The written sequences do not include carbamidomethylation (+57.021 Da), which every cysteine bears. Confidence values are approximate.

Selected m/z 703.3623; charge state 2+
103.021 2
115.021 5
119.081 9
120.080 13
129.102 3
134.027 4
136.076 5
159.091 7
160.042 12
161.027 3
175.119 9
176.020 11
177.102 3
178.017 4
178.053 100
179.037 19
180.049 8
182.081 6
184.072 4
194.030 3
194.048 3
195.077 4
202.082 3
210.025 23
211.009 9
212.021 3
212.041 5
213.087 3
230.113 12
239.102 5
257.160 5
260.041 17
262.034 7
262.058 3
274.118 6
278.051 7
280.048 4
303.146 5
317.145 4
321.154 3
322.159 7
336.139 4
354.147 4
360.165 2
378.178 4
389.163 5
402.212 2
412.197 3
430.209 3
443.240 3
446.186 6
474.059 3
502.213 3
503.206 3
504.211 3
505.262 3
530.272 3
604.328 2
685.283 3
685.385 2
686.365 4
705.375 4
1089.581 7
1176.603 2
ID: TQSPSSLTVTAGEK 75%
Observed mass: 1404.710 Da
Peaks accounted for: y1-H2O+ (129.102) | b2-NH3+ (213.087) | b2+ (230.113) | b3+ (317.145) | y5+ (505.262) | y6+ (604.328) | y7+ (705.375) | y11+ (1089.581) | y12+ (1176.603)

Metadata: Biological source: Mus musculus. Recorded for this sample: strain: C57BL/6J; material: testis; time: 8 weeks of age; extract: calmodulin immunoprecipitation eluate. The protease used was trypsin. Instrument | Q Exactive HF. Multiply charged fragments may be listed at their singly charged m/z, since the data were charge-deconvoluted.